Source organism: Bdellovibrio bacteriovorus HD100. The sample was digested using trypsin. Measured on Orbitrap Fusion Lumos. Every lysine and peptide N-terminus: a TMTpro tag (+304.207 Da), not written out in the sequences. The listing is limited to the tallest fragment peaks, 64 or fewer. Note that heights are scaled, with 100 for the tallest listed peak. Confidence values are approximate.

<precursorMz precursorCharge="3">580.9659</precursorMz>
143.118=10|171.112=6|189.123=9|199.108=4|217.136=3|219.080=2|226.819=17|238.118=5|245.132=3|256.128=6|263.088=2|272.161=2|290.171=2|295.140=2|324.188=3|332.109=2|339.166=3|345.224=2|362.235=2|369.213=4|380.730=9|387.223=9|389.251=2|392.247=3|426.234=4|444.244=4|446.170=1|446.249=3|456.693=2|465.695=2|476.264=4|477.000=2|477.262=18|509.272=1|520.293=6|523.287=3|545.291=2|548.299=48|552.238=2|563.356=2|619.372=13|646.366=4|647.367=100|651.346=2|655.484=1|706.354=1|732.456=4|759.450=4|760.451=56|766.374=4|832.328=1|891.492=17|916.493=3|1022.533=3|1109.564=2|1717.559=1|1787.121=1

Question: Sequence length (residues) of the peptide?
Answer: 15 residues.

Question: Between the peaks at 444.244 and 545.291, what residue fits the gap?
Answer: It works out to 101.047, which fits threonine (T) (residue mass 101.048).

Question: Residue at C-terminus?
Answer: L/I, that is, leucine or isoleucine.

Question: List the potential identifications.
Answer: GDAVIMMSSTGPTGI
Confidence: very high, 99%
Alternative assignments: n/a

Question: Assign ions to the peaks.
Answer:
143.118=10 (unassigned)|171.112=6 (y2-H2O)|189.123=9 (y2)|199.108=4 (int. PT)|217.136=3 (int. IM-CO)|219.080=2 (int. MS)|226.819=17 (unassigned)|238.118=5 (int. TGP-H2O)|245.132=3 (int. IM)|256.128=6 (int. TGP)|263.088=2 (int. MM)|272.161=2 (y3-H2O)|290.171=2 (y3)|295.140=2 (unassigned)|324.188=3 (unassigned)|332.109=2 (unassigned)|339.166=3 (unassigned)|345.224=2 (unassigned)|362.235=2 (b1)|369.213=4 (y4-H2O)|380.730=9 (unassigned)|387.223=9 (y4)|389.251=2 (unassigned)|392.247=3 (unassigned)|426.234=4 (y5-H2O)|444.244=4 (y5)|446.170=1 (unassigned)|446.249=3 (unassigned)|456.693=2 (unassigned)|465.695=2 (unassigned)|476.264=4 (unassigned)|477.000=2 (unassigned)|477.262=18 (b2)|509.272=1 (unassigned)|520.293=6 (unassigned)|523.287=3 (unassigned)|545.291=2 (y6)|548.299=48 (b3)|552.238=2 (unassigned)|563.356=2 (unassigned)|619.372=13 (a4)|646.366=4 (unassigned)|647.367=100 (b4)|651.346=2 (unassigned)|655.484=1 (unassigned)|706.354=1 (unassigned)|732.456=4 (a5)|759.450=4 (unassigned)|760.451=56 (b5)|766.374=4 (unassigned)|832.328=1 (unassigned)|891.492=17 (b6)|916.493=3 (unassigned)|1022.533=3 (b7)|1109.564=2 (b8)|1717.559=1 (unassigned)|1787.121=1 (unassigned)

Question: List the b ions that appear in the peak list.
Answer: b1, b2, b3, b4, b5, b6, b7 and b8.

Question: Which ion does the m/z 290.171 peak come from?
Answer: For m/z 290.171, the assignment is y3: the last 3 residues (TGI), charge 1+.

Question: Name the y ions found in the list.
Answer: y2, y3, y4, y5 and y6.